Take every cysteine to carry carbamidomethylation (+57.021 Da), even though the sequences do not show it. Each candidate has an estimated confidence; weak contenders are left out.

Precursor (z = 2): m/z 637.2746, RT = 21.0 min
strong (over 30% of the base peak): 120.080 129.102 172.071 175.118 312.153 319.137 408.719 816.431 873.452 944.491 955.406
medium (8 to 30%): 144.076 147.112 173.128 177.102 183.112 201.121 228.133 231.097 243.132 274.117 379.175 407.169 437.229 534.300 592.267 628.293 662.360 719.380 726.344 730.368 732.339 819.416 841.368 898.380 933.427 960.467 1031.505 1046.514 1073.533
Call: NGFGGDSSNSFGK (confident, 99%)
Modifications: none | Molecular formula: C53H76N16O21 | Monoisotopic mass: 1272.5371 Da | Protein: ATP-dependent RNA helicase glh-4 (glh-4, O76743) | Protein positions: 485-497 | Neutral mass: 1272.535 Da
Peaks accounted for: 120.080 = imm(F), 129.102 = y1-H2O, 144.076 = a2, 147.112 = y1, 172.071 = b2, 319.137 = b3, 726.344 = y7, 841.368 = y8, 898.380 = y9, 955.406 = y10

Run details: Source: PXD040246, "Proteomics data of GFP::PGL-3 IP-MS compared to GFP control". Species of origin: Caenorhabditis elegans. Conditions of this sample: material: embryos; treatment: heat stress (26 °C); extract: GFP-Trap immunoprecipitation. Protein digestion was performed with trypsin. Data were collected with HCD fragmentation on Orbitrap Exploris 480.